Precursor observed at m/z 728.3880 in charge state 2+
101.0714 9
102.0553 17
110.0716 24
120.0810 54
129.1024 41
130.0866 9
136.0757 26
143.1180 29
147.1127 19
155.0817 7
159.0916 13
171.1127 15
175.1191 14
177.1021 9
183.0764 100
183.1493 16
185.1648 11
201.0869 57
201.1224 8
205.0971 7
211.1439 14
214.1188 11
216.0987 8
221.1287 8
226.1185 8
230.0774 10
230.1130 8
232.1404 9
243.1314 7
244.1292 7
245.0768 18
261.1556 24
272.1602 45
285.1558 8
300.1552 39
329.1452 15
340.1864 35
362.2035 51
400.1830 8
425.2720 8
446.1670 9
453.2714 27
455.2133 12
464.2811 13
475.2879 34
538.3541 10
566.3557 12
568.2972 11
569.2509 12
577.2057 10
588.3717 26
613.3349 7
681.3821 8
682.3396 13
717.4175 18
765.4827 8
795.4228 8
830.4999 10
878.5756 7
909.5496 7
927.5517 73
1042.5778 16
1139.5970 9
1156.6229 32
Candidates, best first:
  (ac)-SAVNDPLELLTNK	secure
Modifications: acetylation on the N-terminus
Monoisotopic mass: 1454.7617 Da
Precursor mass error: -0.2 ppm
Matched intensity: 71%
Bonds covered: 11 of 12
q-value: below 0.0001
Protein: NADH dehydrogenase [ubiquinone] 1 subunit C2 (ND-B14.5B, Q9VQM2)
Protein's organism: Drosophila melanogaster
Precursor neutral mass: 1454.761 Da
Interpreted peaks:
102.0553: a1
129.1024: y1-18
130.0866: y1-17
143.1180: int AV-28
147.1127: y1
171.1127: int AV
183.0764: b2-18
183.1493: int PL-28
201.0869: b2
211.1439: int PL
214.1188: int VN
216.0987: int TN
230.0774: int ND
244.1292: y2-17
261.1556: y2
272.1602: a3
285.1558: int AVN
300.1552: b3
329.1452: int VND
340.1864: int PLE
362.2035: y3
400.1830: int AVND
453.2714: int PLEL
455.2133: int DPLE
464.2811: y8^2+
475.2879: y4
566.3557: int PLELL
588.3717: y5
717.4175: y6
830.4999: y7
927.5517: y8
1042.5778: y9
1139.5970: y10-17
1156.6229: y10

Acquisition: In terms of species, the sample is from Drosophila melanogaster. Proteins were proteolysed with trypsin. Instrument: Q Exactive (fragmentation by HCD).